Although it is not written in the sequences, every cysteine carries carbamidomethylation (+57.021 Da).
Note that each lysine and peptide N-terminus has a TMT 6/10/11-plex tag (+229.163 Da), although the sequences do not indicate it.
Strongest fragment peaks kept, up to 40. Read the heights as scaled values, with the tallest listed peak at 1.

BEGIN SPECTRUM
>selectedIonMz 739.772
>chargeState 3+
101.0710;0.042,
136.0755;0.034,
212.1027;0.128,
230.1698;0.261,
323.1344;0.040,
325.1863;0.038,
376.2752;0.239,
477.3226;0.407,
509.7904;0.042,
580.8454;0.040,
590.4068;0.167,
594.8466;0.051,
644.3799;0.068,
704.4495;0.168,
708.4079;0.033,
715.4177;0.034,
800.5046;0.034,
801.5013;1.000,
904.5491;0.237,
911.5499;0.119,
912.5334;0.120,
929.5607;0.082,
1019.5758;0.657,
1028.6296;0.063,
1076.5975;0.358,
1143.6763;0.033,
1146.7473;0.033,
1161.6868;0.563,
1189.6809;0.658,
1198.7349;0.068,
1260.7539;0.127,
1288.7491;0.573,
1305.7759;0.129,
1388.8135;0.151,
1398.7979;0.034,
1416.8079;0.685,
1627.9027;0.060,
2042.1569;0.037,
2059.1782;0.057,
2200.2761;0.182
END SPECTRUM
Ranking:
  TTKDDGIVQPNITK	confident, 99%
Molecular formula: C89[13C]12H172N21[15N]3O30; Monoisotopic mass: 2216.2985 Da; Cleavages seen: 10 of 13; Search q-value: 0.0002; Observed mass: 2216.294 Da
Assigned peaks: {"801.5013": "y5", "1416.8079": "b9", "1189.6809": "b7", "1019.5758": "b5", "1288.7491": "b8", "1161.6868": "a7", "477.3226": "y2", "1076.5975": "b6", "230.1698": "whole tag", "376.2752": "y1", "904.5491": "b4", "704.4495": "y4", "590.4068": "y3", "1388.8135": "a9", "212.1027": "int. PN", "1260.7539": "a8", "912.5334": "y6-NH3", "911.5499": "y6-H2O", "929.5607": "y6", "1198.7349": "y9", "1028.6296": "y7", "1627.9027": "b11", "101.0710": "imm(Q)", "325.1863": "int. VQP", "1398.7979": "b9-H2O"}

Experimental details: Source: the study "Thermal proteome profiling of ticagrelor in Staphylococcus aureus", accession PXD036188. The sample is from Staphylococcus aureus. The sample: tmt mix: ticagrelor doses and temperatures (2D thermal proteome profiling). Peptides were produced with trypsin as the protease. Instrument used: Q Exactive.